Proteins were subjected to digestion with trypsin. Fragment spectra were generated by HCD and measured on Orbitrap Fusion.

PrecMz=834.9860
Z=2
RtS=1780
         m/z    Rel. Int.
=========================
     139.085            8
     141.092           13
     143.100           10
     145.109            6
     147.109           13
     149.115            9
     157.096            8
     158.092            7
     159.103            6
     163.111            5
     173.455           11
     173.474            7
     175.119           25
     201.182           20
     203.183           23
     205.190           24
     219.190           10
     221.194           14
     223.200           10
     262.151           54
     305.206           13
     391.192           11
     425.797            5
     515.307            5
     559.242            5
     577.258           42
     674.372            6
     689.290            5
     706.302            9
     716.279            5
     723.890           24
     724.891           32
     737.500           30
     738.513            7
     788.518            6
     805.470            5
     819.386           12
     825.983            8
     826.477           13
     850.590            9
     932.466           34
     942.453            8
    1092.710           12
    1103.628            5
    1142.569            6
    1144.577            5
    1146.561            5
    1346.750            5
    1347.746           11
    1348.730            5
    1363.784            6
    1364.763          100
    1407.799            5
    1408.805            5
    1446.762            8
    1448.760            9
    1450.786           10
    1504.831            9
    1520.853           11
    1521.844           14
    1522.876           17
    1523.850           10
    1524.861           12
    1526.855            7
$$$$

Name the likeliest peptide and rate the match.
(itraq8)-K(itraq8)LLEGEESR, confident

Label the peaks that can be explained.
158.092: y1-NH3 | 175.119: y1 | 262.151: y2 | 391.192: y3 | 559.242: y5-H2O | 577.258: y5 | 706.302: y6 | 737.500: b1 | 819.386: y7 | 825.983: parent-H2O^2 | 826.477: parent-NH3^2 | 850.590: b2 | 932.466: y8 | 1092.710: b4

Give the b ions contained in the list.
b1, b2 and b4.